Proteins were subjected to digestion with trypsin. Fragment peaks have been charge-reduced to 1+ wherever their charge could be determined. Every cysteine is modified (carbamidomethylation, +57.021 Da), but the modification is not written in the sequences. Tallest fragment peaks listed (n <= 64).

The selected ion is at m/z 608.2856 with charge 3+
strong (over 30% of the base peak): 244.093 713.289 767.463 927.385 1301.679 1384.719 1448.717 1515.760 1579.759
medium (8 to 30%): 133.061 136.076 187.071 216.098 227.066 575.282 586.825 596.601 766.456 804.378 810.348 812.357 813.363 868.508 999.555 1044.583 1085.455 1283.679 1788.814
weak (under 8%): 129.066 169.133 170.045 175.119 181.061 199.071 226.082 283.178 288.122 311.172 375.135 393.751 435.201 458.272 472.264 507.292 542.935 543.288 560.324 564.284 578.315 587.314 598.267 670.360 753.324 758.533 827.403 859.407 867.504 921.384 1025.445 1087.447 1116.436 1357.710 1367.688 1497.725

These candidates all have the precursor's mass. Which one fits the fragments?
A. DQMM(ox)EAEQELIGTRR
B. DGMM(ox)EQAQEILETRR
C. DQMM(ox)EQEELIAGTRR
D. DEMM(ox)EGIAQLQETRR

C, namely DQMM(ox)EQEELIAGTRR. b and y ions that find a matching peak: 7 for A, 2 for B, 11 for C and 1 for D.

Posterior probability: 0.98
Labelled peaks:
y_1 175.119
a_2 216.098
b_2-18 226.082
b_2-17 227.066
b_2 244.093
b_3 375.135
y_7^2 393.751
y_8^2 458.272
y_4-17 472.264
y_5 560.324
y_10-17^2 578.315
y_10^2 586.825
y_9 1044.583
y_11-18 1283.679
y_11 1301.679
y_12-64 1384.719
y_12 1448.717
y_13-64 1515.760
y_13 1579.759